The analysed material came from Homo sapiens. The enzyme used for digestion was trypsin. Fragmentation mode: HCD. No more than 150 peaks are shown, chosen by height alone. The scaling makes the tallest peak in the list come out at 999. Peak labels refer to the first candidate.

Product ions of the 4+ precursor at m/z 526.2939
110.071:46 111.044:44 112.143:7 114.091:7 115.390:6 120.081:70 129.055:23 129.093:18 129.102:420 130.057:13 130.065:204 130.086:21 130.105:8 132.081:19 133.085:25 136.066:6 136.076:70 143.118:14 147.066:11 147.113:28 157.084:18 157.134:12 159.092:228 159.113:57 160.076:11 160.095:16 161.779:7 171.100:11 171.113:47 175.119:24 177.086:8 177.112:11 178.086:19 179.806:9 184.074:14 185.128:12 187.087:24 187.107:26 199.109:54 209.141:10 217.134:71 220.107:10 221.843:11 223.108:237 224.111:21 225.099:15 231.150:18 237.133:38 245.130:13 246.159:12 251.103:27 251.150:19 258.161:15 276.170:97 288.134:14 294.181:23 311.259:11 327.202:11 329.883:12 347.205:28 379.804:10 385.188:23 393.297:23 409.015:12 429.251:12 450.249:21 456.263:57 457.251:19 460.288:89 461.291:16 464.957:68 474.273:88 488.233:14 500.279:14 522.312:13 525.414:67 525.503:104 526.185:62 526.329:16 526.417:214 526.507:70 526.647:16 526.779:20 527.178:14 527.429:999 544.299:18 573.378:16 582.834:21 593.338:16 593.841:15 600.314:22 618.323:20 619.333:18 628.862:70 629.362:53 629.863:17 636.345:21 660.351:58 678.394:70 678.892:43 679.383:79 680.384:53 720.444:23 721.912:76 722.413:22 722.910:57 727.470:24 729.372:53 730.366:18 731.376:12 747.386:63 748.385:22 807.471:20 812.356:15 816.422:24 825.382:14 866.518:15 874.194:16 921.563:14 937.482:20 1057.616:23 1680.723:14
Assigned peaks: 147.113 y(1) | 294.181 y(2) | 679.383 y(7) | 807.471 y(8) | 1057.616 y(10) | 593.338 y(11)²⁺ | 628.862 y(12)²⁺ | 678.394 y(13)²⁺ | 721.912 y(14)²⁺ | 276.170 b(2) | 474.273 b(4) | 660.351 b(5) | 747.386 b(6) | 129.102 y(1)-H2O | 130.086 y(1)-NH3 | 258.161 b(2)-H2O | 456.263 b(4)-H2O | 457.251 b(4)-NH3 | 729.372 b(6)-H2O | 730.366 b(6)-NH3 | 450.249 b(8)-H2O²⁺ | 385.188 internal-PTW | 110.071 H immonium | 120.081 F immonium | 159.092 W immonium | 160.095 W immonium iso1 | 593.841 y(11)²⁺ iso1 | 629.362 y(12)²⁺ iso1 | 629.863 y(12)²⁺ iso2 | 678.892 y(13)²⁺ iso1 | 680.384 y(7) iso1 | 722.413 y(14)²⁺ iso1 | 731.376 b(6)-NH3 iso1 | 748.385 b(6) iso1
Interpretation: KFPTWSVAQHLKGGLSAFK
Certainty: near certain, 99%
Theoretical neutral mass: 2101.1473 Da; Precursor error: -0.4 ppm; Matched intensity: 35%; Bond coverage: 11 of 18; Source protein: Lysozyme g-like protein 2 (LYG2, Q86SG7); Residues: 162-180; Measured neutral mass: 2101.146 Da; Order taken from the database: K1-F2, P3-T4, H10-L11, G13-A17